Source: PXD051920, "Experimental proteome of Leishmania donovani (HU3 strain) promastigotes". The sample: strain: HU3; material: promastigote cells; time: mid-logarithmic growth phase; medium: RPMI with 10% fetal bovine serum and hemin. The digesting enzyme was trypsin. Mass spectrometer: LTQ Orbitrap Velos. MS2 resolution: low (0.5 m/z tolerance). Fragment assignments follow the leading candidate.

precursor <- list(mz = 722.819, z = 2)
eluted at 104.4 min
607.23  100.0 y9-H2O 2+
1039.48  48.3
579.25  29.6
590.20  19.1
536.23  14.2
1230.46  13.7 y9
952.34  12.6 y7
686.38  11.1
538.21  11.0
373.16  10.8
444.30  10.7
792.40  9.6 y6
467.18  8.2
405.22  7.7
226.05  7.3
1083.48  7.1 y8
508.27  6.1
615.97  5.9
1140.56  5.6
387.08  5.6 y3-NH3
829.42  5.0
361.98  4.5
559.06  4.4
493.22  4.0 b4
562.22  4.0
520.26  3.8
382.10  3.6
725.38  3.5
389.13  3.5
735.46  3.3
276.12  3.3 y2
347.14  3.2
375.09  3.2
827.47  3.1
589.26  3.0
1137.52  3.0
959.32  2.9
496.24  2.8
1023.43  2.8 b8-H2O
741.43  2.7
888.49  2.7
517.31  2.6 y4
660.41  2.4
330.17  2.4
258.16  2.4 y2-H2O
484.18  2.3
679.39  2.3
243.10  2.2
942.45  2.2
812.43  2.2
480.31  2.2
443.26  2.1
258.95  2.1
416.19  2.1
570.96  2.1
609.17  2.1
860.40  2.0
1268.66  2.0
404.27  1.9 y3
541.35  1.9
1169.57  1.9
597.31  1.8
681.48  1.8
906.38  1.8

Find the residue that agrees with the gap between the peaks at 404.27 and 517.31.
The distance between the peaks is 113.04, which fits the residue mass of leucine or isoleucine (L/I), 113.08.

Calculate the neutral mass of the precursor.
1443.623 Da [(m/z − 1.00728) × 2].

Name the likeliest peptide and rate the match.
1) TIFMC(+57.02)C(+57.02)DIQEK [high, 95%]